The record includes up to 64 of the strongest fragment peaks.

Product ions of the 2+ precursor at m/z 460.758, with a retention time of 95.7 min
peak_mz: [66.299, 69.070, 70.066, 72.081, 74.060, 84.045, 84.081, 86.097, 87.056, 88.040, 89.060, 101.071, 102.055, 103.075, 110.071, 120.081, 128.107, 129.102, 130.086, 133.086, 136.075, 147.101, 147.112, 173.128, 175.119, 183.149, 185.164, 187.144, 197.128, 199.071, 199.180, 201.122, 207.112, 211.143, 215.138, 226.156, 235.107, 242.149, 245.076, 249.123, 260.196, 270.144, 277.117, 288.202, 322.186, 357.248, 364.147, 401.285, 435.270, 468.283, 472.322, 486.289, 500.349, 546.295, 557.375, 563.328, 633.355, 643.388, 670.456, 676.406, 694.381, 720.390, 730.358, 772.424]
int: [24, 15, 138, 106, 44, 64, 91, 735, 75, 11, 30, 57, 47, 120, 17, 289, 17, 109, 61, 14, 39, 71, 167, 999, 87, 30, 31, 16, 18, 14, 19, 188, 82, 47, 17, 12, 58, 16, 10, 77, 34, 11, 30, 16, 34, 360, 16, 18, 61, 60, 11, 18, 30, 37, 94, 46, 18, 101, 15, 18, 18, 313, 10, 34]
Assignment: SLSFEPLK (99%)
Modifications: none | Chemical formula: C43H69N9O13 | Bond coverage: 6 of 7 | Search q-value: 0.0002 | Source protein: Regulator of Ty1 transposition protein 107 (RTT107, P38850) | Position in protein: 891-898 | Protein's organism: Saccharomyces cerevisiae | Measured neutral mass: 919.501 Da | Residues whose order the peaks leave open: S1-L2
Explained peaks: {"70.07": "P immonium", "84.05": "E-18 immonium", "84.08": "K-17 immonium", "86.10": "L/I immonium", "102.06": "E immonium", "120.08": "F immonium", "129.10": "y1-18", "130.09": "y1-17", "147.11": "y1", "173.13": "a2", "183.15": "internal-PL-28", "201.12": "b2", "207.11": "internal-SF-28", "211.14": "internal-PL", "235.11": "internal-SF", "249.12": "internal-FE-28", "260.20": "y2", "270.14": "b3-18", "277.12": "internal-FE", "357.25": "y3", "364.15": "internal-SFE", "468.28": "y4-18", "486.29": "y4", "633.36": "y5", "720.39": "y6"}

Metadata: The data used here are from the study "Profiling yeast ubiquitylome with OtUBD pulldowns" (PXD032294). The material is from Saccharomyces cerevisiae. Experimental condition: material: whole cell lysate, affinity pulldown eluate; medium: YPD; time: mid-exponential phase. Proteins were digested with trypsin. Measured on Q Exactive.